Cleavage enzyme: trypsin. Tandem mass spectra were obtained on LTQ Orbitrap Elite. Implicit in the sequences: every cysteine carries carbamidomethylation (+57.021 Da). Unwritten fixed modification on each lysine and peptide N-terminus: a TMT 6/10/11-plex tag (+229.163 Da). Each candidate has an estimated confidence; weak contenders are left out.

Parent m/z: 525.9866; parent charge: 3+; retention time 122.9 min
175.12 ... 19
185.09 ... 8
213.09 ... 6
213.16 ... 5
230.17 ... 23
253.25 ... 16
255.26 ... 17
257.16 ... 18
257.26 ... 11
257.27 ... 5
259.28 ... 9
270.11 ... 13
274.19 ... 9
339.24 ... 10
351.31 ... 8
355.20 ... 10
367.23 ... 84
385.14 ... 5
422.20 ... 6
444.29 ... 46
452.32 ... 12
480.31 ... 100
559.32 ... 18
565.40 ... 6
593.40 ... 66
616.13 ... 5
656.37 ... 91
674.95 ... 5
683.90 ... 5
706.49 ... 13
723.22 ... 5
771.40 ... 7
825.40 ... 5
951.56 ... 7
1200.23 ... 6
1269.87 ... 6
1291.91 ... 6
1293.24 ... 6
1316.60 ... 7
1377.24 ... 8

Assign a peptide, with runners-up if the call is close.
- HLLLVDPDGIVR | 99%

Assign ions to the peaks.
y(1) = 175.12, int DP-CO = 185.09, int DP = 213.09, int LV = 213.16, tag ion = 230.17, y(2)-NH3 = 257.16, int PDG = 270.11, y(2) = 274.19, a(1) = 339.24, b(1) = 367.23, int DPDG = 385.14, y(4) = 444.29, a(2) = 452.32, b(2) = 480.31, y(5) = 559.32, a(3) = 565.40, b(3) = 593.40, y(6) = 656.37, b(4) = 706.49, y(7) = 771.40

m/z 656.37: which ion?
The ion y(6) accounts for m/z 656.37: the last 6 residues (PDGIVR), charge 1+.

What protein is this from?
SHC-transforming protein 1 (MGAL_10B042764, A0A8B6H488), residues 146 to 157.